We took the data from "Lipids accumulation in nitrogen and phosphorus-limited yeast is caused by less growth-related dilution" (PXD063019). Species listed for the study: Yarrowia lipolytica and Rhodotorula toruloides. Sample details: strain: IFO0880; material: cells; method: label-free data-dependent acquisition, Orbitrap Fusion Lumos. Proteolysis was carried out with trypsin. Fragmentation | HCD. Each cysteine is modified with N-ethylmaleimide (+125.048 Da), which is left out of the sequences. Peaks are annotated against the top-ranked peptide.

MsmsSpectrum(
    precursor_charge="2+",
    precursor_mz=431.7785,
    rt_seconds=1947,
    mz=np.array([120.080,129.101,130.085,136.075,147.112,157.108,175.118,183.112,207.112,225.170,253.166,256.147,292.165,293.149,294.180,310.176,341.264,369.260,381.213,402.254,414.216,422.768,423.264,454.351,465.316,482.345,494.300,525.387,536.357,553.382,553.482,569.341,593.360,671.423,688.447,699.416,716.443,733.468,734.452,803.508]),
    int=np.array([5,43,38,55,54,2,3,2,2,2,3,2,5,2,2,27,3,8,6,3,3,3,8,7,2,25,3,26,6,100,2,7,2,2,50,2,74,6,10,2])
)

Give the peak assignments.
147.112: y1 +K | 310.176: y2 +Y | 381.213: y3 +A | 494.300: y4 +L | 593.360: y5 +V | 369.260: b3 +RIV | 482.345: b4 +L | 553.382: b5 +A | 716.443: b6 +Y | 129.101: y1-H2O | 130.085: y1-NH3 | 292.165: y2-H2O | 293.149: y2-NH3 | 253.166: b2-NH3 | 465.316: b4-NH3 | 536.357: b5-NH3 | 699.416: b6-NH3 | 341.264: a3 | 454.351: a4 | 525.387: a5 | 688.447: a6 | 422.768: p-H2O^2 | 423.264: p-NH3^2 | 136.075: immonium Y

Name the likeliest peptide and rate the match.
RIVLAYK
Chance of being right: 0.99
Other contenders: none found

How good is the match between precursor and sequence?
From the calculated m/z, 431.7791, an error of -1.4 ppm follows.

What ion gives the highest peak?
The signal at m/z 553.382 is annotated b5: the first 5 residues (RIVLA), charge 1+.